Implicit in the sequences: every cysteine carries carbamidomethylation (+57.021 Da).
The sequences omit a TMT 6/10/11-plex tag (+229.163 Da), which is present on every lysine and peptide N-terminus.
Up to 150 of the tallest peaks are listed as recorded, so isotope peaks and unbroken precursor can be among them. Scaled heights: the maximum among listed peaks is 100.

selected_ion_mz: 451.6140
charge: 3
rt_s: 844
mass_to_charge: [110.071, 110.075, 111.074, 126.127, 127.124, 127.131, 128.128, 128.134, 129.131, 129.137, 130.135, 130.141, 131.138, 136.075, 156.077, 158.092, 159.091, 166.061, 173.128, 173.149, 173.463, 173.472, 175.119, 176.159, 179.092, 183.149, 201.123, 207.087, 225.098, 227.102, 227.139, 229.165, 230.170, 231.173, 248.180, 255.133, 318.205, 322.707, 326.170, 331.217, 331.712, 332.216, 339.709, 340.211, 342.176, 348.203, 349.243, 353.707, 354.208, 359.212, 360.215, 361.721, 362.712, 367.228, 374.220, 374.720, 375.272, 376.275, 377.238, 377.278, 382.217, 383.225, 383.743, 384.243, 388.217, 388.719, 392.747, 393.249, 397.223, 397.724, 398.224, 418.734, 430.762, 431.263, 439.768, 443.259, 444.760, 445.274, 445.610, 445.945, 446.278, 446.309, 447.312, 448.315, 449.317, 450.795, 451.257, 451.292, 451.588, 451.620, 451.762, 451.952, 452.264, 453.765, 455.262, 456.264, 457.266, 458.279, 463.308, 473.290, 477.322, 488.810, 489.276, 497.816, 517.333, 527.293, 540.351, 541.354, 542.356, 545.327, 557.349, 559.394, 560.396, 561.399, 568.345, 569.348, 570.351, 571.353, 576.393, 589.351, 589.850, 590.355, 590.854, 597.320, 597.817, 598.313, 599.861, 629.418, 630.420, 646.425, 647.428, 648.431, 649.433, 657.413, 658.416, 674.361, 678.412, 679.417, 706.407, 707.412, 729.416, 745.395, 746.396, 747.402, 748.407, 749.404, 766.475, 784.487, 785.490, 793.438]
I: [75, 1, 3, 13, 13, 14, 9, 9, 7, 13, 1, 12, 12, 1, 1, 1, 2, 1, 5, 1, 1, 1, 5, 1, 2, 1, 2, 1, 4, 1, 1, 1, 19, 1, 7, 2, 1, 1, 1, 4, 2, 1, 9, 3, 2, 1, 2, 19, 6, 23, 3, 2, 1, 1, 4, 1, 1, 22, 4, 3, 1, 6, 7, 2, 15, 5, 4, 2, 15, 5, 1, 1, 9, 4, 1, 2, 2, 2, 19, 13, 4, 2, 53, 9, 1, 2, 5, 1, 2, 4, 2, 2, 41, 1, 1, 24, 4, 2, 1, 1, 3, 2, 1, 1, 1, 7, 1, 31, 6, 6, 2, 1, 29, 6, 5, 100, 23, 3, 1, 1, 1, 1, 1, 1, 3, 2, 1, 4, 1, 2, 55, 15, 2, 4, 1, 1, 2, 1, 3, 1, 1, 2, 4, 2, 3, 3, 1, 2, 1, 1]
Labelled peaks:
* 376.275 = y1
* 447.312 = y2
* 560.396 = y3
* 647.428 = y4
* 784.487 = y5
* 392.747 = y5++
* 497.816 = y7++
* 359.212 = b1
* 456.264 = b2
* 569.348 = b3
* 706.407 = b4
* 353.707 = b4++
* 793.438 = b5
* 397.223 = b5++
* 453.765 = b6++
* 629.418 = y4-H2O
* 766.475 = y5-H2O
* 383.743 = y5-H2O++
* 488.810 = y7-H2O++
* 388.217 = b5-H2O++
* 444.760 = b6-H2O++
* 331.217 = a1
* 541.354 = a3
* 678.412 = a4
* 445.610 = parent-H2O+++
* 173.128 = internal SL-CO
* 201.123 = internal SL
* 207.087 = internal HS-H2O
* 225.098 = internal HS
* 348.203 = internal PLH
* 110.071 = imm H
* 230.170 = whole tag
* 126.127 = reporter
* 127.124 = reporter
* 127.131 = reporter
* 128.128 = reporter
* 128.134 = reporter
* 129.131 = reporter
* 129.137 = reporter
* 130.135 = reporter
* 130.141 = reporter
* 131.138 = reporter
* 111.074 = imm H isotope
* 231.173 = whole tag isotope
* 354.208 = b4++ isotope
* 360.215 = b1 isotope
* 377.278 = y1 isotope
* 384.243 = y5-H2O++ isotope
* 388.719 = b5-H2O++ isotope
* 393.249 = y5++ isotope
* 397.724 = b5++ isotope
* 398.224 = b5++ 2nd isotope
* 445.945 = parent-H2O+++ isotope
* 446.278 = parent-H2O+++ 2nd isotope
* 448.315 = y2 isotope
* 449.317 = y2 2nd isotope
* 457.266 = b2 isotope
* 542.356 = a3 isotope
* 561.399 = y3 isotope
* 570.351 = b3 isotope
* 571.353 = b3 2nd isotope
* 630.420 = y4-H2O isotope
* 648.431 = y4 isotope
* 649.433 = y4 2nd isotope
* 679.417 = a4 isotope
* 707.412 = b4 isotope
* 785.490 = y5 isotope
What it could be:
- EPLHSLAK | 0.99
Molecular formula: C56[13C]8H107N13[15N]2O16 | Calculated monoisotopic mass: 1351.8229 Da | Precursor error: -2.0 ppm | Share of listed intensity explained: 78% | Backbone bonds with an ion: 7 of 7 | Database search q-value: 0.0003 | Protein match: Xylanolytic transcriptional activator regulatory domain-containing protein (CTHT_0033500, G0S5T0) | Residues: 258-265

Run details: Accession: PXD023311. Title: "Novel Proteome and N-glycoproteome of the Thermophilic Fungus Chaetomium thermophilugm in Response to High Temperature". Biological source: Thermochaetoides thermophila. Conditions of this sample: strain: CGMCC 3.17990; material: mycelium; medium: CCM medium; time: 3 days growth; temperature: 30, 50 and 55 °C mixed in one TMT set; fraction: 8. Proteins were digested with trypsin. Data were collected with HCD fragmentation on Q Exactive Plus.